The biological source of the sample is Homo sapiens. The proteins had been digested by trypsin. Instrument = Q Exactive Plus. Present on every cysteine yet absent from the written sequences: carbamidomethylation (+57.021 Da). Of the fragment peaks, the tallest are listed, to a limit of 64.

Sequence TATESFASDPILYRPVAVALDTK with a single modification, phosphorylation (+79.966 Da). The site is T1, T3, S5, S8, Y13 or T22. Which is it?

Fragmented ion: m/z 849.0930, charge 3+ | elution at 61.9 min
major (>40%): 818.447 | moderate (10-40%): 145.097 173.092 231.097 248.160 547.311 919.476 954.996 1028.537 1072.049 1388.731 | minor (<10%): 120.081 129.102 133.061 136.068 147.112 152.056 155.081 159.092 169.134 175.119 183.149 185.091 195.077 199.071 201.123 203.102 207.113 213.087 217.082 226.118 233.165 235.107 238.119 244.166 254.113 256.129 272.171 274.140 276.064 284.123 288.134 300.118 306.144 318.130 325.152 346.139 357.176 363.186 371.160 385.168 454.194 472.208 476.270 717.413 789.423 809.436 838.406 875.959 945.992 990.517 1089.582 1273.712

Fits Y13, not S8: y14++ at 818.447 and y15++ at 875.959. It is Y13, and not S5, that fits y14++ at 818.447, y16++ at 919.476 and y17++ at 954.996. The assignment to Y13 agrees with y2 at 248.160, y3 at 363.186 and y5 at 547.311, while the assignment to T22 does not. Localized to Y13: TATESFASDPILY(+79.97)RPVAVALDTK.

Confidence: very high, 99%
Annotated peaks: Imm-F (120.081), y1-H2O (129.102), a2 (145.097), y1 (147.112), b2-H2O (155.081), b2 (173.092), int. DP-CO (185.091), int. ES-H2O (199.071), int. TE-CO (203.102), int. SF-CO (207.113), int. DP (213.087), int. ES (217.082), int. TE (231.097), int. SF (235.107), y2 (248.160), b3-H2O (256.129), b3 (274.140), int. SFA-H2O (288.134), int. SDP (300.118), int. SFA (306.144), int. TES (318.130), y3 (363.186), b4-H2O (385.168), b5-H2O (472.208), y4 (476.270), y5 (547.311), y7 (717.413), y14-H2O++ (809.436), y14++ (818.447), y15++ (875.959), y16++ (919.476), y17-H2O++ (945.992), y17++ (954.996), y18++ (1028.537), y19++ (1072.049)